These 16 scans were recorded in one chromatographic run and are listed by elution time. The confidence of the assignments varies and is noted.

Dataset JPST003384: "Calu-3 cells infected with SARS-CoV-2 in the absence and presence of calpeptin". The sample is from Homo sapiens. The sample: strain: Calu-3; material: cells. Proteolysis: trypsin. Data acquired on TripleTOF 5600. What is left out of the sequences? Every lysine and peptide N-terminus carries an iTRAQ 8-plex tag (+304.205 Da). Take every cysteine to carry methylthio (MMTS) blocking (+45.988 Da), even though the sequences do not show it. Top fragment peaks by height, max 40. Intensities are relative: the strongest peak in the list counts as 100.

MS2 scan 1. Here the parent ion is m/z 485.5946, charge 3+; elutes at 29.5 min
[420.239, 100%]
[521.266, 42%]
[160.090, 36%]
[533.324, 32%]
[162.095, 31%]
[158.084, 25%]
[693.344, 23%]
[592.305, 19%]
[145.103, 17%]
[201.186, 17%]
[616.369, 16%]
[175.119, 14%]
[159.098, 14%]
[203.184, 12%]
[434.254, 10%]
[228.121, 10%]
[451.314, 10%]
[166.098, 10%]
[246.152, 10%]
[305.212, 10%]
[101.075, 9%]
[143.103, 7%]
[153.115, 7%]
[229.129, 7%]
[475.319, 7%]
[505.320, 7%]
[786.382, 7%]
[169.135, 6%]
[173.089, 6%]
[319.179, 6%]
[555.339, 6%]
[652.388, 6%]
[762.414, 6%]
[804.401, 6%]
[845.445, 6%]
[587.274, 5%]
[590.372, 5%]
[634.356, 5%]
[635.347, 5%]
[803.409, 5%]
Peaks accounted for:
y1+ +R: 175.119
y2+ +A: 246.152
y5+ +SST: 521.266
y6+ +A: 592.305
y7+ +T: 693.344
b1+ +D: 420.239
b2+ +L: 533.324
y2-NH3+: 229.129
y8-H2O+: 803.409
tag ion: 305.212
Suggested sequence: DLTQTASSTAR
How sure: confident

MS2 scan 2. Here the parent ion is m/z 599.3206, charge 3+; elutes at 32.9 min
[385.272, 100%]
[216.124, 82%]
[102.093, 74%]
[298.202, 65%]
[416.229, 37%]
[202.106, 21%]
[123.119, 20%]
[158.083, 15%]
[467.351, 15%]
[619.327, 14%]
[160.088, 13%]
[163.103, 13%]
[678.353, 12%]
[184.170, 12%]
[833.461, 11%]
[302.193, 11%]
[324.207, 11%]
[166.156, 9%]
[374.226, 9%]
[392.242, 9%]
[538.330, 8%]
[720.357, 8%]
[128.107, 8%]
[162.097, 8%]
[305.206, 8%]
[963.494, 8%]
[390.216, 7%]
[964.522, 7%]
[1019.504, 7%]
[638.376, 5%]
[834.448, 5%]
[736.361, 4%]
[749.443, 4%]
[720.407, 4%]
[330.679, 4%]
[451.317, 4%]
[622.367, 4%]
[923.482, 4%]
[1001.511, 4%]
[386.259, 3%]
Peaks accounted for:
y3+ +NTR: 390.216
y5+ +TQ: 619.327
y6+ +T: 720.357
y7+ +L: 833.461
y9+ +GE: 1019.504
b1+ +S: 392.242
b6+: 834.448
b7+ +E: 963.494
y9-H2O+: 1001.511
Suggested sequence: SQTGVGELTTQNTR
How sure: probable

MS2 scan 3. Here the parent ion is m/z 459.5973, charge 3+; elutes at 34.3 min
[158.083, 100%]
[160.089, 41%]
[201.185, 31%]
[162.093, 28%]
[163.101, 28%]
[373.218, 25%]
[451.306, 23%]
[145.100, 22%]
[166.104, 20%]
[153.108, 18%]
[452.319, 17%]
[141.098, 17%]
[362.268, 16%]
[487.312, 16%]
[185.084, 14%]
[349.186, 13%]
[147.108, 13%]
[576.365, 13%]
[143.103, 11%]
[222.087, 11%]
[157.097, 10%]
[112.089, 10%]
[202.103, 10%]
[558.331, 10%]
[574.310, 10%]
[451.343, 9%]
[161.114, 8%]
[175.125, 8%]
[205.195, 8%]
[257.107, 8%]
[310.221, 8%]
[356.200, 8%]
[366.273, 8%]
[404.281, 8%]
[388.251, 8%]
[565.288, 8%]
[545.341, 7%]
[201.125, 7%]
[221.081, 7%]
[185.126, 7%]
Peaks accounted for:
y3++ +GSR: 160.089
Suggested sequence: AQASSIPVGSR
How sure: possible

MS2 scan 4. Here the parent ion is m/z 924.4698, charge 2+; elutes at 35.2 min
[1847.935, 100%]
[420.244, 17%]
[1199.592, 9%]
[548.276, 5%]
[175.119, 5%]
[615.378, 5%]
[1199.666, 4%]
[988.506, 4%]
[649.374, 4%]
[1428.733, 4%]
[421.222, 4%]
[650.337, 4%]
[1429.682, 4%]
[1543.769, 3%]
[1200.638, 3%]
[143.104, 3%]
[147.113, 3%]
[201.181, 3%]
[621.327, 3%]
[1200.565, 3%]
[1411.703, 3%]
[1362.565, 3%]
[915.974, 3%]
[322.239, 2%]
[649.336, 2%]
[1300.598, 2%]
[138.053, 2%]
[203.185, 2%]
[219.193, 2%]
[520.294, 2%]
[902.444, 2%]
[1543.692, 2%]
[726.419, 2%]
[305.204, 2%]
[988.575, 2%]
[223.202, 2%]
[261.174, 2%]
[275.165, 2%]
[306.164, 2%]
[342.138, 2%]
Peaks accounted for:
y1+ +R: 175.119
y5+: 615.378
y10+: 1199.592
b1+ +D: 420.244
b3+ +QT: 649.336
y6-H2O+: 726.419
y7-NH3++: 421.222
a2+: 520.294
precursor+: 1847.935
Suggested sequence: DQTPDENEEVIVR
How sure: probable

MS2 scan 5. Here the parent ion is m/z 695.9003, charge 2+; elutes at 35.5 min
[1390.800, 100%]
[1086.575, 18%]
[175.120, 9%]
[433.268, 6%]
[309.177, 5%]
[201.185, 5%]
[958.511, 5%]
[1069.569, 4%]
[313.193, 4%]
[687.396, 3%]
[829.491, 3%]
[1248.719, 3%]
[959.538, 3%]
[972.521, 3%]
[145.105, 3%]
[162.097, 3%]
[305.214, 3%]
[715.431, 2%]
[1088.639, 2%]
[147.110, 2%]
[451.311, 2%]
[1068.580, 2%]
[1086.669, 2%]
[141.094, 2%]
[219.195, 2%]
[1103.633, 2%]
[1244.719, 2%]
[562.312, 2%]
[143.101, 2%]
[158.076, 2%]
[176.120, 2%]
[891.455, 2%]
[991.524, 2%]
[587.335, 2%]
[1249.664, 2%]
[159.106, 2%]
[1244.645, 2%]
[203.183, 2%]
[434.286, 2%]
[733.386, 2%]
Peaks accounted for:
y1+ +R: 175.120
y8+: 829.491
b1+ +Q: 433.268
b2+ +E: 562.312
b4+ +NG: 733.386
b6+ +AS: 891.455
b7-H2O+: 972.521
b8-NH3+: 1086.575
precursor-NH3++: 687.396
precursor+: 1390.800
tag ion: 305.214
Suggested sequence: QENGASVILR
How sure: confident

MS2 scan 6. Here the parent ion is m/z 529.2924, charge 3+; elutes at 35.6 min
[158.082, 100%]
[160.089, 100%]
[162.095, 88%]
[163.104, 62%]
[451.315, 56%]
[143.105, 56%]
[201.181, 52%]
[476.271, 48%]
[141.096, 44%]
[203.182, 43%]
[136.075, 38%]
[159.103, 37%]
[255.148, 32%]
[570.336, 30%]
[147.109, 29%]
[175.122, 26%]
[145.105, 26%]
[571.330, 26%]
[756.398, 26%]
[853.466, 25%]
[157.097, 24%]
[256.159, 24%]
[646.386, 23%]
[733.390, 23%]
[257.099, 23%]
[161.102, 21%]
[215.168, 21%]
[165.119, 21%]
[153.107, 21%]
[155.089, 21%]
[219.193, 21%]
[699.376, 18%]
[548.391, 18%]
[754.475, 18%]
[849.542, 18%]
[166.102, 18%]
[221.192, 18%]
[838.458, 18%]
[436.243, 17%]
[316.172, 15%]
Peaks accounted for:
y1+ +R: 175.122
y6+: 570.336
y7+ +E: 699.376
y8+ +G: 756.398
y9+ +P: 853.466
b3+ +GGG: 476.271
b5+ +LG: 646.386
y2-NH3+: 255.148
Suggested sequence: GGGLGSPGEGGALPR
How sure: confident

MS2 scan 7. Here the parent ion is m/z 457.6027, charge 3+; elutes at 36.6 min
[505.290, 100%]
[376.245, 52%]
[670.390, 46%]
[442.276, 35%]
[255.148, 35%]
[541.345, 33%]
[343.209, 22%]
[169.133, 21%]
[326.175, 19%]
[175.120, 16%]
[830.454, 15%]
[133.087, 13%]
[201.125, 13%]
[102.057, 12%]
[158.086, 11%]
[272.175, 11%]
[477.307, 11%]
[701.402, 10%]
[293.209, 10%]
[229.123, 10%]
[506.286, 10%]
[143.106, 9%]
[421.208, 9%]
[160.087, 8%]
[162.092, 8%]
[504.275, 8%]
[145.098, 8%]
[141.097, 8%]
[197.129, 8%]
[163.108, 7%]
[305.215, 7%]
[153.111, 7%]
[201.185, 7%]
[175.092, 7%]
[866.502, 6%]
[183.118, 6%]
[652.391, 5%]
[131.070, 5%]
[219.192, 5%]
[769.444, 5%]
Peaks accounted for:
y1+ +R: 175.120
y2+ +P: 272.175
y3+ +A: 343.209
y4+ +V: 442.276
y5+ +V: 541.345
y6+ +E: 670.390
y7+ +V: 769.444
y8+ +P: 866.502
b1+ +A: 376.245
b2+ +E: 505.290
b4+ +PV: 701.402
b5+ +E: 830.454
y2-NH3+: 255.148
PV-CO internal: 169.133
PV internal: 197.129
tag ion: 305.215
Suggested sequence: AEPVEVVAPR
How sure: confident

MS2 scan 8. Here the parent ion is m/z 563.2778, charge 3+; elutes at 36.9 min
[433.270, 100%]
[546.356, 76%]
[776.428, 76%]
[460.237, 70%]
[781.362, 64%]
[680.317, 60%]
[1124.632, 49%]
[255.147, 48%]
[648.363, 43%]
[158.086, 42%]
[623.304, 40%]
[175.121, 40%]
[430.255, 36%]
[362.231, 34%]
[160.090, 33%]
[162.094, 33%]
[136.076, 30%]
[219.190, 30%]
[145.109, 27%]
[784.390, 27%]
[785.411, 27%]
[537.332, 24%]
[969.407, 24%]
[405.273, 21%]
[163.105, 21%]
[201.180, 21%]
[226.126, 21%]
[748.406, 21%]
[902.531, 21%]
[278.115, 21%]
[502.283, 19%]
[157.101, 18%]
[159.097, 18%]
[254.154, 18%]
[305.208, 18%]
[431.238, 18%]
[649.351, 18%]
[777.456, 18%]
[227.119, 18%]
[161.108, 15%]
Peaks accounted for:
y1+ +R: 175.121
y4+ +GMP: 460.237
y5+ +Y: 623.304
y6+ +G: 680.317
y7+ +T: 781.362
b1+ +G: 362.231
b2+ +A: 433.270
b4+ +SQ: 648.363
b6+ +AG: 776.428
y2-NH3+: 255.147
b3-H2O+: 502.283
a2+: 405.273
GYG internal: 278.115
Imm-Y: 136.076
Suggested sequence: GASQAGMTGYGMPR
How sure: confident

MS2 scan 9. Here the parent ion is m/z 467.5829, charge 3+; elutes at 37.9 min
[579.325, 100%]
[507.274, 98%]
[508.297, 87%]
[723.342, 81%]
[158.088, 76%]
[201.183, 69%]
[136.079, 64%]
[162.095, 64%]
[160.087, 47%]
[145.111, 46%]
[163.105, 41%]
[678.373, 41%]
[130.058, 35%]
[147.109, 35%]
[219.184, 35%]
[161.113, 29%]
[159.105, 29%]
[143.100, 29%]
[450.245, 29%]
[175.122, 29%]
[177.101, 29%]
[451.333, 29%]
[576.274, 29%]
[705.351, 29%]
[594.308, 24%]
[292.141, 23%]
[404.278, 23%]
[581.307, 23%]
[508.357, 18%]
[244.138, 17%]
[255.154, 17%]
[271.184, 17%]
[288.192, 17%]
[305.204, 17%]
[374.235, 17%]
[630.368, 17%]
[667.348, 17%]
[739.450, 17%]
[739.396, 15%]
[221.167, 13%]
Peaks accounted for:
y1+ +R: 175.122
y4+ +GYI: 508.297
y5+ +A: 579.325
b2+ +SD: 507.274
b3+ +S: 594.308
b4+ +E: 723.342
b4-H2O+: 705.351
Imm-Y: 136.079
Suggested sequence: SDSEVAGYIR
How sure: confident

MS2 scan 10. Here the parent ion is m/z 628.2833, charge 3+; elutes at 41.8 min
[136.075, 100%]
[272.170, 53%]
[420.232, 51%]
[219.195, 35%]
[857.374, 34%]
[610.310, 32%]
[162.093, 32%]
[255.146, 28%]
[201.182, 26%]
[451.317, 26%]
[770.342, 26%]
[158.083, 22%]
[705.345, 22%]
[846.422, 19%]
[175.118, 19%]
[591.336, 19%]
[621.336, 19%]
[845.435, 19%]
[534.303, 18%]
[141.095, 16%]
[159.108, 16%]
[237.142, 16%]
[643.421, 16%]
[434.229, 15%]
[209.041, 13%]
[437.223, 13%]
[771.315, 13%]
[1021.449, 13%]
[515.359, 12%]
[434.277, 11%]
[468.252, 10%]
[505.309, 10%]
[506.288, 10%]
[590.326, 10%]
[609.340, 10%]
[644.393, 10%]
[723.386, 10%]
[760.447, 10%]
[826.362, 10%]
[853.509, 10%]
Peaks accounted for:
y1+ +R: 175.118
y2+ +P: 272.170
y4+ +YV: 534.303
y5+ +S: 621.336
y6+ +C: 770.342
y7+ +S: 857.374
b1+ +D: 420.232
b4+ +NGN: 705.345
y2-NH3+: 255.146
a2+: 506.288
Imm-Y: 136.075
Suggested sequence: DNGNGTYSCSYVPR
How sure: confident

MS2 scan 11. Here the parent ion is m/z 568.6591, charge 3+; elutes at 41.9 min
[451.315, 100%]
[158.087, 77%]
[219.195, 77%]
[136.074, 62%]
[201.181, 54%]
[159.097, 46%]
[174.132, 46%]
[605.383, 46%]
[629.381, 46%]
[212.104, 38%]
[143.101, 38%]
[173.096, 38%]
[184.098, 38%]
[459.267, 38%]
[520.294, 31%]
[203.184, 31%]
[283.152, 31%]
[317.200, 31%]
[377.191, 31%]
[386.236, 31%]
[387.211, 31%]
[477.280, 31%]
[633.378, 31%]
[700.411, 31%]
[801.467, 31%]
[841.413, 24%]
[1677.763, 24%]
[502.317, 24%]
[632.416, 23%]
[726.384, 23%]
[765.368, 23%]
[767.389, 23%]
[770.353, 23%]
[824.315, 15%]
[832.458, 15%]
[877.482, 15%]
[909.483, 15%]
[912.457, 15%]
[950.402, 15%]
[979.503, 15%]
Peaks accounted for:
y3++ +AAR: 159.097
y5+ +AA: 459.267
y7+ +GI: 629.381
y8+ +A: 700.411
y9+ +T: 801.467
b3+ +GTG: 520.294
b4+ +I: 633.378
Suggested sequence: GTGIAAQTAGIAAAAR
How sure: probable

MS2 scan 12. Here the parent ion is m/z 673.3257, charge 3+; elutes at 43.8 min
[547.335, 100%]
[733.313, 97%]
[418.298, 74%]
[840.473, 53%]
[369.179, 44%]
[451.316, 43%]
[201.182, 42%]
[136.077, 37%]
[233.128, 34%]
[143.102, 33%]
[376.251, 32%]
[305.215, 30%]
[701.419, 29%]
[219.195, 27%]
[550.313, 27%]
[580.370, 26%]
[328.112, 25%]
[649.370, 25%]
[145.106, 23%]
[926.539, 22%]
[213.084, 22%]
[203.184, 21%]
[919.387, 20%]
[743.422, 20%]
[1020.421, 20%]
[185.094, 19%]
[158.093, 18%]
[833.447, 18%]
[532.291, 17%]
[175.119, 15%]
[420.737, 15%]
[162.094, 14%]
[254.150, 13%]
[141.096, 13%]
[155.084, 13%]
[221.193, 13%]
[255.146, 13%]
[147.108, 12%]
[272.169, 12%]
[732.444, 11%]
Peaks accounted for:
y1+ +R: 175.119
y2+ +P: 272.169
y6+: 733.313
y8+ +GE: 919.387
y9+ +T: 1020.421
b1+ +A: 376.251
b3+ +SS: 550.313
y1-NH3+: 158.093
y2-NH3+: 255.146
tag ion: 305.215
Suggested sequence: ASSVTTFTGEPNTCPR
How sure: confident

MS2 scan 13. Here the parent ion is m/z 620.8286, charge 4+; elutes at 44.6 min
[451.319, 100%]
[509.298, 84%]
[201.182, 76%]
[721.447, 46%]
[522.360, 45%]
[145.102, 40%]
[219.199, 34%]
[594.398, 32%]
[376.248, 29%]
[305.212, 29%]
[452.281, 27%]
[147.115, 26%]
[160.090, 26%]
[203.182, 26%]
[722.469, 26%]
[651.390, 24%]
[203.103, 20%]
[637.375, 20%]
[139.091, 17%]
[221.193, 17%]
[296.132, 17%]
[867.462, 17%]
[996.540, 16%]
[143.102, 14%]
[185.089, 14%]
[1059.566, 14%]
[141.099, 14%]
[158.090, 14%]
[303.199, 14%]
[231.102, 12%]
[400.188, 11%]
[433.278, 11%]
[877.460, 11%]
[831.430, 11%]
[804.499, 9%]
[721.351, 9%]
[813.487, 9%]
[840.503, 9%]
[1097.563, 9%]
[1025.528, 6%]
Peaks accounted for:
y1+ +K: 451.319
y2+ +A: 522.360
y3+ +E: 651.390
y5+ +DT: 867.462
y7+ +TE: 1097.563
b1+ +F: 452.281
b2+ +G: 509.298
b4+ +IV: 721.447
b5-H2O+: 804.499
a3+: 594.398
tag ion: 305.212
Suggested sequence: FGIVTSSAGTGTTEDTEAK
How sure: probable

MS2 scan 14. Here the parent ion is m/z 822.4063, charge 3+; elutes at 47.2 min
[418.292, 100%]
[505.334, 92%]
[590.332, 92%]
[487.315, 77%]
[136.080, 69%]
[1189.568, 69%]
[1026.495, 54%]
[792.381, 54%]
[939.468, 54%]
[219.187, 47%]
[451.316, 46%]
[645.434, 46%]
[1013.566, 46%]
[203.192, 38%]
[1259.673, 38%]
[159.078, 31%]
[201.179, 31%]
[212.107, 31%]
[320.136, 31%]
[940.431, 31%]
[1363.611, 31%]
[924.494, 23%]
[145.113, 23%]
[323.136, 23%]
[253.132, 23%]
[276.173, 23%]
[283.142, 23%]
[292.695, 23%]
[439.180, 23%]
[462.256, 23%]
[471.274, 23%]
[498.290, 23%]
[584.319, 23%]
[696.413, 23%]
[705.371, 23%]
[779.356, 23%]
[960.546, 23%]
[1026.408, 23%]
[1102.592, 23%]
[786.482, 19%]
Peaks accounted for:
y2+ +TR: 276.173
y5+ +LNS: 590.332
y6+ +D: 705.371
y7+ +S: 792.381
y8+ +F: 939.468
y9+ +S: 1026.495
y10+ +Y: 1189.568
y12+ +SS: 1363.611
b1+ +L: 418.292
b2+ +S: 505.334
b5+ +PPS: 786.482
b7+ +SS: 960.546
b9+ +AA: 1102.592
b2-H2O+: 487.315
b8-H2O+: 1013.566
SA internal: 159.078
Suggested sequence: LSPPSSSAASSYSFSDLNSTR
How sure: probable

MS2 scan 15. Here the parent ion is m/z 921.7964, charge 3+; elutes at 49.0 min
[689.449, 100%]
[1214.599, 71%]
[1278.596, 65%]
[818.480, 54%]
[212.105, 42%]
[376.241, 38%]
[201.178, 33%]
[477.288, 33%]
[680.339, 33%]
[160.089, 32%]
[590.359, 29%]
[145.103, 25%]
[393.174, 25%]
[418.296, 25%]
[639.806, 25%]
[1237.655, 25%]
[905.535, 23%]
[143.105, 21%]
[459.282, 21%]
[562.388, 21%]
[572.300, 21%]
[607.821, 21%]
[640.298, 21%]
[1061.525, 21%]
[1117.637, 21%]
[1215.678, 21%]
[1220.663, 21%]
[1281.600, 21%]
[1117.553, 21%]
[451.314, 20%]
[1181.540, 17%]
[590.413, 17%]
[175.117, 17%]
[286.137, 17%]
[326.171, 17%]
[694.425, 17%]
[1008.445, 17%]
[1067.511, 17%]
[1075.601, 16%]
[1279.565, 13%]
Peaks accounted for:
y1+ +R: 175.117
y6+: 680.339
y11+: 1067.511
y13+ +GG: 1181.540
y14+ +P: 1278.596
y14++: 639.806
b2+ +AT: 477.288
b4+ +LV: 689.449
b5+ +E: 818.480
b6+ +S: 905.535
b10+: 1237.655
y13-CH4SO+: 1117.553
y14-CH4SO+: 1214.599
b2-H2O+: 459.282
b8-H2O+: 1075.601
a3+: 562.388
TSGF internal: 393.174
Suggested sequence: ATLVESSTSGFTPGGGGSSVSM(+15.99)IASR
How sure: probable

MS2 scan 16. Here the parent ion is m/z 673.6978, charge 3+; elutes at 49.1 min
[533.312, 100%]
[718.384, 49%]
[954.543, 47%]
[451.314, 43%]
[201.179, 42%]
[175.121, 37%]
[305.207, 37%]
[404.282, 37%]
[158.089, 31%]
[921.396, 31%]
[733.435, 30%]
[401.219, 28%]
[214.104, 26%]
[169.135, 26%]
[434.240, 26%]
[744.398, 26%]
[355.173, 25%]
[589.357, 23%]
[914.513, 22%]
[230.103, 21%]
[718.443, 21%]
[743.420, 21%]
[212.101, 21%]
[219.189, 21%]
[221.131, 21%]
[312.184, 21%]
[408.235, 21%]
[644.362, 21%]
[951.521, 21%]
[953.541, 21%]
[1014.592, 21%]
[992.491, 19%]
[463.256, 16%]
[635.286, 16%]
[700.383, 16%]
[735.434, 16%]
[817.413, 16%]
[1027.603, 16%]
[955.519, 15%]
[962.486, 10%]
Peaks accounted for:
y1+ +R: 175.121
y3+ +PE: 401.219
y9+: 992.491
b1+ +V: 404.282
b3+ +AN: 589.357
b6+ +EPV: 914.513
b7+ +L: 1027.603
b4-H2O+: 700.383
Suggested sequence: VANEPVLAFTQGSPER
How sure: probable